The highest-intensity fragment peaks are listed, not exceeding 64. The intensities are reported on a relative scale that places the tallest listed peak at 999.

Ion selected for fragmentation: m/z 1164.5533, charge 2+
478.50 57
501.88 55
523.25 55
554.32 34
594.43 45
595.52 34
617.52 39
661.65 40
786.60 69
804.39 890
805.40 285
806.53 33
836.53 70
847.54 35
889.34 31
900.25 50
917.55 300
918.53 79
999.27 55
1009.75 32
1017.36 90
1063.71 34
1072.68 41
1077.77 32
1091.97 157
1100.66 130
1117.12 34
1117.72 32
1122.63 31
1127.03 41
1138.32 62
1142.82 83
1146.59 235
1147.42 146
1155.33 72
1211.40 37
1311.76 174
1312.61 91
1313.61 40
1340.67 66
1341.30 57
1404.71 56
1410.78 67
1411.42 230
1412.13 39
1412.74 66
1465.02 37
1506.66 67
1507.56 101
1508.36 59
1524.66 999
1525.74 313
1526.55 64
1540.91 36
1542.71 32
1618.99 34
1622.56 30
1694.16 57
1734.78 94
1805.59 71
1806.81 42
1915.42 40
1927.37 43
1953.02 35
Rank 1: KGDTFSC(triox)MVGHEALPLAFTQK
Certainty: fair, 80%
Alternative assignments: anything else - speculative, 20%
Observed mass: 2327.092 Da
Labelled peaks: [(523.25, "y4"), (594.43, "y5"), (804.39, "y7"), (805.40, "y7 M+1"), (900.25, "b8-H2O"), (917.55, "y8"), (918.53, "y8 M+1"), (999.27, "b9-H2O"), (1017.36, "b9"), (1100.66, "y20 2+ or y10-NH3"), (1117.72, "y10"), (1211.40, "b11"), (1311.76, "y12"), (1312.61, "y12 M+1"), (1340.67, "b12"), (1410.78, "y13"), (1411.42, "b13"), (1506.66, "b14-H2O"), (1507.56, "b14-NH3"), (1524.66, "b14"), (1525.74, "b14 M+1"), (1734.78, "b16"), (1953.02, "b18")]

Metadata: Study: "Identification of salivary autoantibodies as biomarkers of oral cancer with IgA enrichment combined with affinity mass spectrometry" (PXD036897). Sample from Homo sapiens. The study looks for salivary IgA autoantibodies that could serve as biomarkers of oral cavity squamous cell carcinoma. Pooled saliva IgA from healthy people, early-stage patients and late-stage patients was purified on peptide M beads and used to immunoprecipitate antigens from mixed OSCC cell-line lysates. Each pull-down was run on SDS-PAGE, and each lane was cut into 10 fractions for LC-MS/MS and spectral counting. Sample details: run type: fraction series; strain: OECM-1 and SCC4 cell lysate (mixed); material: antigens immunoprecipitated with salivary IgA; treatment: pull-down with pooled salivary IgA (peptide M beads); extract: SDS-PAGE in-gel tryptic digest; fraction: gel slice 05. Protease for the digest: trypsin. How were the spectra acquired? On LTQ Orbitrap XL, using CID. Fragment m/z values are accurate only to about 0.5.